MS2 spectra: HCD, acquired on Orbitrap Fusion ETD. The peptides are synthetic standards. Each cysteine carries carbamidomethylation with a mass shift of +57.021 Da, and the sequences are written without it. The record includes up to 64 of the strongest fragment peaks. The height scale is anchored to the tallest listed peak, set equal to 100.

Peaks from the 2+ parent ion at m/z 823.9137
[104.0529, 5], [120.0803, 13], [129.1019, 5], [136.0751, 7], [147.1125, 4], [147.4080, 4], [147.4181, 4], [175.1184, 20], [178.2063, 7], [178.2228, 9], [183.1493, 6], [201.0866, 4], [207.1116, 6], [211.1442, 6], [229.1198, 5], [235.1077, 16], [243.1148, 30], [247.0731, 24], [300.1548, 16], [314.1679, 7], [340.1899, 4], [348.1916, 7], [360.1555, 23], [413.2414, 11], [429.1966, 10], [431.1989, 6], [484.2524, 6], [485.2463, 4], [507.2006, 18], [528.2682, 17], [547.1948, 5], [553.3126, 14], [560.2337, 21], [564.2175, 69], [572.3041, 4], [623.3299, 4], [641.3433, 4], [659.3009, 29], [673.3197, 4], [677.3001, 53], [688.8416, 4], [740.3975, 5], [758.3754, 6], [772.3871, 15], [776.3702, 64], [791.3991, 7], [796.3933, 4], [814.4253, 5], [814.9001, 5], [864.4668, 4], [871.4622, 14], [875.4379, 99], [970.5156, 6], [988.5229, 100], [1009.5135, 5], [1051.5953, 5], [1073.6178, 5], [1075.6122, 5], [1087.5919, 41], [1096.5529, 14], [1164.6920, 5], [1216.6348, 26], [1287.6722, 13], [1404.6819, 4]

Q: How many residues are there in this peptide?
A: Residues: 15.

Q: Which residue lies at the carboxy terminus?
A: R, arginine.

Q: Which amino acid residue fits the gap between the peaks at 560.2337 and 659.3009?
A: The peaks are 99.0672 apart, matching valine (V) with residue mass 99.0684.

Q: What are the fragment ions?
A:
y1 +R	175.1184
y4 +GCD	507.2006
y5 +G	564.2175
y6 +I	677.3001
y7 +V	776.3702
y8 +V	875.4379
y9 +I	988.5229
y10 +V	1087.5919
y11 +E	1216.6348
y12 +A	1287.6722
b2 +MD	247.0731
b3 +L	360.1555
b4 +A	431.1989
b5 +E	560.2337
b6 +V	659.3009
b7 +I	772.3871
b8 +V	871.4622
b9 +V	970.5156
y5-NH3	547.1948
precursor-H2O^2	814.9001
int AE	201.0866
int DL	229.1198
int DLA	300.1548
int LAE	314.1679
int LAEV	413.2414
int DLAE	429.1966
imm M	104.0529

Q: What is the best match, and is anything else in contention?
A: MDLAEVIVVIGGCDR, probability 0.99